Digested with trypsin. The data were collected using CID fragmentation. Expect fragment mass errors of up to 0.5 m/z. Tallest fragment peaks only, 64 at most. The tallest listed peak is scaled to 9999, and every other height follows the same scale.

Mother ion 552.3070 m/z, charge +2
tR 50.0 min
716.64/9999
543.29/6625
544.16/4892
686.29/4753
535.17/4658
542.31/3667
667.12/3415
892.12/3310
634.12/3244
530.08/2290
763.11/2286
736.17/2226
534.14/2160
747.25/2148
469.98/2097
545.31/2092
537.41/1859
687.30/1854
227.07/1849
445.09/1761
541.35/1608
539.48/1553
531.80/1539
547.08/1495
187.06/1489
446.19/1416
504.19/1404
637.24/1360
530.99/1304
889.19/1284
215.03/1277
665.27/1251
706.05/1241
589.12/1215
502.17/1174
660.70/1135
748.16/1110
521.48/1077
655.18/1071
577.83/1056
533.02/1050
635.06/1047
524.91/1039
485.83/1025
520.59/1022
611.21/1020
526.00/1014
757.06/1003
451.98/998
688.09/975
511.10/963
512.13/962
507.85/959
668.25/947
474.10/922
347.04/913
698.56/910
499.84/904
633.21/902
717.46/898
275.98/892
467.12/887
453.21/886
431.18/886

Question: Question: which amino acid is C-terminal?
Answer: Arginine, R.

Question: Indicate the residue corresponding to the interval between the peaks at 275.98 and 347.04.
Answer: The residue matching the gap of 71.06 is alanine (A), residue mass 71.04.

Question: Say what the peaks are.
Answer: y2 at 275.98, y3 at 347.04, y5 at 547.08, y6 at 634.12, y7 at 747.25, b5 at 469.98, y5-NH3 at 530.08, p-H2O++ at 543.29, y6 M+1 at 635.06, y7 M+1 at 748.16

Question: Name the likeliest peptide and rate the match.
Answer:
1) GEGLLSSLATR - 0.95

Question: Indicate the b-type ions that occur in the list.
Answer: b5.